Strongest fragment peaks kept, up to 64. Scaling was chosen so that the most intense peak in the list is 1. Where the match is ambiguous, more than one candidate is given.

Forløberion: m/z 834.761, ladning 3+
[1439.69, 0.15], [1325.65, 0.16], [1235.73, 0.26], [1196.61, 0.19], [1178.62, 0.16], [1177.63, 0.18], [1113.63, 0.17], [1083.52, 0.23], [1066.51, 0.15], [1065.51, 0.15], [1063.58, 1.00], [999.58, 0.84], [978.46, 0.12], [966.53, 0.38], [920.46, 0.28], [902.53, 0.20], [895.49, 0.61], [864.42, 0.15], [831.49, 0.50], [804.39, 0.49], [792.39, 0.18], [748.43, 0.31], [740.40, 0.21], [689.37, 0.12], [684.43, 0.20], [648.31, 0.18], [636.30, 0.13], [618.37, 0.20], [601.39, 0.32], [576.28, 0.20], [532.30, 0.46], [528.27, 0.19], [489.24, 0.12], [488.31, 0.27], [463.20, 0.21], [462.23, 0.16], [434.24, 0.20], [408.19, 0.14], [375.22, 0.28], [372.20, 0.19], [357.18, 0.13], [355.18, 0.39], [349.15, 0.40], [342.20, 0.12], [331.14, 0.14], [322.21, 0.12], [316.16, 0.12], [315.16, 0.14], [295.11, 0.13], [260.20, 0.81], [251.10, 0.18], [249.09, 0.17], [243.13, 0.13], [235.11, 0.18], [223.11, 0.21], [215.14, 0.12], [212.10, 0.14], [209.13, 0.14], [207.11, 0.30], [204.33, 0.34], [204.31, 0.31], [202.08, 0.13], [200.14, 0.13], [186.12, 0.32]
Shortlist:
1. FSNLWK[+57.0215]SYLENPAFM[+15.9949]LLDLK (prob. 0.75)
2. other (prob. 0.25)
Peak assignments:
202.08	internal SN
207.11	a2
212.10	internal NP
215.14	internal LE-CO
223.11	internal SY-CO
235.11	b2
243.13	internal LE
251.10	internal SY
260.20	y2
295.11	internal FM[+15.9949]
315.16	internal SNL
316.16	internal PAF
331.14	b3-H2O
342.20	internal LLD
349.15	b3
357.18	internal LEN
372.20	internal WK[+57.0215]
375.22	y3
408.19	internal FM[+15.9949]L
434.24	a4
462.23	b4
463.20	internal PAFM[+15.9949]
488.31	y4
489.24	internal M[+15.9949]LLD
532.30	y9 2+
576.28	internal PAFM[+15.9949]L
601.39	y5
648.31	b5
684.43	y6-CH4SO
689.37	internal PAFM[+15.9949]LL
748.43	y6
804.39	b13 2+
831.49	y7-CH4SO
895.49	y7
902.53	y8-CH4SO
920.46	b7
966.53	y8
999.58	y9-CH4SO
1063.58	y9
1065.51	b8-H2O
1066.51	b8-H2O iso1
1083.52	b8
1113.63	y10-CH4SO
1177.63	y10
1196.61	b9
1325.65	b10
1439.69	b11

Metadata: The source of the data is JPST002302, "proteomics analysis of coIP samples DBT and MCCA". The sample comes from Mus musculus. Recorded for this sample: genotype: wild type; treatment: anti-DBT antibody pull-down. The proteins were cleaved with trypsin. For these measurements the instrument was Q Exactive and fragmentation was done by HCD.